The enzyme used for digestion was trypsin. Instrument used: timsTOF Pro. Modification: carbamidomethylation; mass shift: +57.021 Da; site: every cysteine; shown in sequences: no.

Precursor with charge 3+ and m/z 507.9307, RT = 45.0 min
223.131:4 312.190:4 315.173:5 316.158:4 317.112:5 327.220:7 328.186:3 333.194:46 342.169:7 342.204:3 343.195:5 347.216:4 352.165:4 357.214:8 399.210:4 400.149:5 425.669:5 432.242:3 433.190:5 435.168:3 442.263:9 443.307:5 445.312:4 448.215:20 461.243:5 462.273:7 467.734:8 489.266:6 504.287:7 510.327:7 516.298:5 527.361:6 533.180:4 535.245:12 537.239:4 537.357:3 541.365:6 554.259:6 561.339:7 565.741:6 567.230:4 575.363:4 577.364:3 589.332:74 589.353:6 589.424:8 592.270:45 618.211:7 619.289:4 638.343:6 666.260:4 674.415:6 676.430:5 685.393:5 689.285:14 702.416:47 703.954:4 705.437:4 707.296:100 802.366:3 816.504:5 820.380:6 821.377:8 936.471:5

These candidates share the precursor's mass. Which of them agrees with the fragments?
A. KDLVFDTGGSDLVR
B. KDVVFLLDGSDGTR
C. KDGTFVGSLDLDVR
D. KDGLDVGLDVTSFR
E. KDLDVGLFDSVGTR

Answer: B

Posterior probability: 0.99
Explained peaks: y_3-H2O at 315.173 | y_3-NH3 at 316.158 | y_3 at 333.194 | internal LLD at 342.204 | b_3 at 343.195 | b_4 at 442.263 | y_4 at 448.215 | internal FLLD at 489.266 | y_5 at 535.245 | a_5 at 561.339 | b_5 at 589.332 | y_6 at 592.270 | b_6-NH3 at 685.393 | y_7-H2O at 689.285 | b_6 at 702.416 | y_7 at 707.296 | y_8-H2O at 802.366 | y_8 at 820.380